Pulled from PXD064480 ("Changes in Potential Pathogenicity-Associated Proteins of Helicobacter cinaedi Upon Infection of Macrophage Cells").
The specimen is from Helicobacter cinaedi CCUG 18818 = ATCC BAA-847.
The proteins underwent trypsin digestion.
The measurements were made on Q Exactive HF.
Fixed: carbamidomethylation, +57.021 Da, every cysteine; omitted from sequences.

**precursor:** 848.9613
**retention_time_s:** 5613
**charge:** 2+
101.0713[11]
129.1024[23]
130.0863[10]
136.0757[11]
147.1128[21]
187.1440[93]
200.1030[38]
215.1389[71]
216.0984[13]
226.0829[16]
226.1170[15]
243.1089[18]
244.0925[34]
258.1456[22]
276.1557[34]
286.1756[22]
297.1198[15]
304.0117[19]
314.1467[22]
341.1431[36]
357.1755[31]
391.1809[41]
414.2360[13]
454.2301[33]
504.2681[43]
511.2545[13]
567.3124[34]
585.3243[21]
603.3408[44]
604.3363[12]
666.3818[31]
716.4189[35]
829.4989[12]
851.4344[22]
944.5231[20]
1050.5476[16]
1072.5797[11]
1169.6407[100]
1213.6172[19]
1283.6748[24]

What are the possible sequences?
TLAQNPQDIIVIDEK (prob. 0.99)

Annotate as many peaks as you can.
147.1128,y1 +K
276.1557,y2 +E
391.1809,y3 +D
504.2681,y4 +I
603.3408,y5 +V
716.4189,y6 +I
829.4989,y7 +I
944.5231,y8 +D
1072.5797,y9 +Q
1169.6407,y10 +P
585.3243,y10++
1283.6748,y11 +N
215.1389,b2 +TL
286.1756,b3 +A
414.2360,b4 +Q
129.1024,y1-H2O
130.0863,y1-NH3
258.1456,y2-H2O
511.2545,b5-NH3
187.1440,a2
200.1030,AQ internal
216.0984,QD-CO internal
226.1170,PQ internal
243.1089,QN internal
244.0925,QD internal
314.1467,AQN internal
341.1431,PQD internal
357.1755,QDI internal
454.2301,PQDI internal
567.3124,PQDII internal
666.3818,PQDIIV internal
101.0713,immonium Q

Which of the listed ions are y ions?
y1, y2, y3, y4, y5, y6, y7, y8, y9, y10 and y11.

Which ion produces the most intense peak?
The ion y10 gives the peak at m/z 1169.6407; it corresponds to the last 10 residues (PQDIIVIDEK), charge 1+.